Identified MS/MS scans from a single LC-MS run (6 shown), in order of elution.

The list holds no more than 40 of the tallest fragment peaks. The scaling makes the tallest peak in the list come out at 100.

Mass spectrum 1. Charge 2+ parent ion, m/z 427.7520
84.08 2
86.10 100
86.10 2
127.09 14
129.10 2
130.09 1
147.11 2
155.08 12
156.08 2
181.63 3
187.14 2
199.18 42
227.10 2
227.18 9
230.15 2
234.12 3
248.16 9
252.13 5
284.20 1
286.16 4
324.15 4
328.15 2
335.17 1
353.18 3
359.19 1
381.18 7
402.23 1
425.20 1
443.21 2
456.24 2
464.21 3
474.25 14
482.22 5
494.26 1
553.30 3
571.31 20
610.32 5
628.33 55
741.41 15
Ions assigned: y1 (147.11), y2 (248.16), y4 (474.25), y5 (571.31), y5++ (286.16), y6 (628.33), y7 (741.41), b2 (227.18), b3 (284.20), y1-H2O (129.10), y1-NH3 (130.09), y2-H2O (230.15), y3-H2O (359.19), y4-H2O (456.24), y5-H2O (553.30), y6-H2O (610.32), a2 (199.18), internal GP-CO (127.09), internal GP (155.08), internal PE (227.10), internal GPP (252.13), internal PPE (324.15), internal PET (328.15), internal GPPE (381.18), internal PPET (425.20), Imm-K-NH3 (84.08), Imm-L/I (86.10)
Plausible peptides:
1) ILGPPETK - firm
Formula: C39H67N9O12
Theoretical neutral mass: 853.4909 Da
Precursor mass error: -1.7 ppm
Bond coverage: 6 of 7
Order taken from the database: P5-E6

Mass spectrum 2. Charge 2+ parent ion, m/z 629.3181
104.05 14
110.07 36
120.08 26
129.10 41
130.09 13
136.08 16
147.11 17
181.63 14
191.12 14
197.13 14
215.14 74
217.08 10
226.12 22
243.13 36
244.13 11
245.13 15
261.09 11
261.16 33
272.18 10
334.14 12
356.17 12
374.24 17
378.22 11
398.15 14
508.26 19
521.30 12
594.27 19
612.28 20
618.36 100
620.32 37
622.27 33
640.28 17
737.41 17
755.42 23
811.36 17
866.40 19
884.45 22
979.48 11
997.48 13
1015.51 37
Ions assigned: y1 (147.11), y2 (261.16), y3 (374.24), y4 (521.30), y5 (618.36), y6 (755.42), y6++ (378.22), y7 (884.45), y8 (1015.51), y8++ (508.26), b2 (243.13), b5 (640.28), b8 (997.48), y1-H2O (129.10), y1-NH3 (130.09), y2-NH3 (244.13), b3-H2O (356.17), b5-H2O (622.27), b7-H2O (866.40), b8-H2O (979.48), a2 (215.14), a5 (612.28), p-H2O++ (620.32), internal PF (245.13), internal ME (261.09), internal MEH (398.15), Imm-M (104.05), Imm-H (110.07), Imm-F (120.08)
Plausible peptides:
1) ELMEHPFLNK - firm
Formula: C57H88N14O16S
Theoretical neutral mass: 1256.6223 Da
Precursor mass error: -0.6 ppm
Bond coverage: 8 of 9
Order taken from the database: E1-L2

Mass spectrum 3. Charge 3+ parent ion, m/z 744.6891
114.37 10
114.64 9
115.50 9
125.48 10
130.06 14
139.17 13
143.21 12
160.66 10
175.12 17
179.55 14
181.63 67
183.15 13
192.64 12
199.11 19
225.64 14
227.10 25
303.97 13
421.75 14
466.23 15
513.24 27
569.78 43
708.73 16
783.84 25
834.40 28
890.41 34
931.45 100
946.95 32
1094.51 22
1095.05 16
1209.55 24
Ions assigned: y1 (175.12), y8 (834.40), y9 (931.45), y9++ (466.23), y10 (1094.51), y11 (1209.55), y14++ (783.84), y16++ (890.41), y17++ (946.95), b10++ (569.78), a2 (183.15), internal PT (199.11), internal PE (227.10)
Plausible peptides:
1) LPELNVYGHDYPTEDGSAVR - good
Formula: C98H146N26O34
Theoretical neutral mass: 2231.0495 Da
Precursor mass error: -1.8 ppm
Bond coverage: 8 of 19
Order taken from the database: L1-E3, N5-V6, Y7-H9, T13-V19

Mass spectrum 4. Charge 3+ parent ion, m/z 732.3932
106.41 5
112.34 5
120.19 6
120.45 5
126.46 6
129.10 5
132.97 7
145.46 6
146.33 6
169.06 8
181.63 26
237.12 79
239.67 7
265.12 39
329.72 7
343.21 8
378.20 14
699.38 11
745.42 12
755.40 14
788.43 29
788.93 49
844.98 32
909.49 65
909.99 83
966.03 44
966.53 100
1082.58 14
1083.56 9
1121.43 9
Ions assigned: y3 (343.21), y7 (755.40), y10 (1082.58), y14++ (788.43), y15++ (844.98), y16++ (909.49), y17++ (966.03), b2 (265.12), b3 (378.20), a2 (237.12), y14++ isotope (788.93), y16++ isotope (909.99), y17++ isotope (966.53)
Plausible peptides:
1) TYIEISHLRPMVPVSEAPR - good
Formula: C98H159N27O28S
Theoretical neutral mass: 2194.1569 Da
Precursor mass error: +0.4 ppm
Bond coverage: 7 of 18
Order taken from the database: T1-Y2, S6-R9, P10-V12, P13-E16, A17-R19

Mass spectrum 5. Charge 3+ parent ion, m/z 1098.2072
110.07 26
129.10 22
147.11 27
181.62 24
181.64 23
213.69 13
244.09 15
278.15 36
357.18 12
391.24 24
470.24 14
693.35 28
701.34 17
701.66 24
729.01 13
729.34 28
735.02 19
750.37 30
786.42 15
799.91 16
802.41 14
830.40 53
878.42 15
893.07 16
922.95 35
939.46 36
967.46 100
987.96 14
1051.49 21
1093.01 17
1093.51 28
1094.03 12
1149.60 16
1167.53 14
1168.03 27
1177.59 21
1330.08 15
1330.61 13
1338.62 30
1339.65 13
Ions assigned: y1 (147.11), y2 (278.15), y3 (391.24), b6 (693.35), b7 (830.40), b8 (967.46), b10 (1177.59), b13++ (750.37), b14++ (799.91), b16++ (922.95), b18++ (1051.49), b20++ (1167.53), b23++ (1338.62), b19-H2O++ (1093.01), b19-NH3++ (1093.51), b23-NH3++ (1330.08), a2 (129.10), a7 (802.41), a8 (939.46), a10 (1149.60), internal QD (244.09), internal QDI (357.18), Imm-H (110.07), b20++ isotope (1168.03)
Plausible peptides:
1) GVNRHEHHPLHGQVMDEQTMVQDILLMK - good
Formula: C140H226N44O42S3
Theoretical neutral mass: 3291.6063 Da
Precursor mass error: -2.0 ppm
Bond coverage: 13 of 27
Source protein: Beta-galactosidase (lacZ, P00722)
Order taken from the database: G1-E6, P9-L10, H11-Q13, M15-D16, E17-Q18, T19-M20, V21-D23

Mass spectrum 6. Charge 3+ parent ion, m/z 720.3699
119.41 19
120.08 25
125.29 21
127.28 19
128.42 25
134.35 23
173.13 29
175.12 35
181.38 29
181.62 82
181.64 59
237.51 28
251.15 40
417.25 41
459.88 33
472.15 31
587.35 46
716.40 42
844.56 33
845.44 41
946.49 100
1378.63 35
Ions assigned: y1 (175.12), y3 (417.25), y5 (587.35), y6 (716.40), y7 (845.44), y8 (946.49), b2 (251.15)
Plausible peptides:
1) LHLYSINGDSLTEEAVLER - good
Formula: C94H151N25O33
Theoretical neutral mass: 2158.0906 Da
Precursor mass error: -1.3 ppm
Bond coverage: 7 of 18
Order taken from the database: L1-H2, L3-L11, A15-V16, L17-E18

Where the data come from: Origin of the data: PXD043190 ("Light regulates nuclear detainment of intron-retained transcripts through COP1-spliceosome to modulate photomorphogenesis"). The origin of the sample is Arabidopsis thaliana. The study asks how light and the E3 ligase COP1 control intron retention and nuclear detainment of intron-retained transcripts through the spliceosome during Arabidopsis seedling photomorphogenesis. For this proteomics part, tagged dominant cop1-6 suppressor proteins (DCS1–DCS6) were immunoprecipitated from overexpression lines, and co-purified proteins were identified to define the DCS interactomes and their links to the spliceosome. Experimental condition: genotype: DCS3 overexpression (HA tag); treatment: immunoprecipitation bait DCS3 (HA tag). The peptides result from digestion with trypsin. The instrument was Orbitrap Fusion, and the fragmentation method was HCD.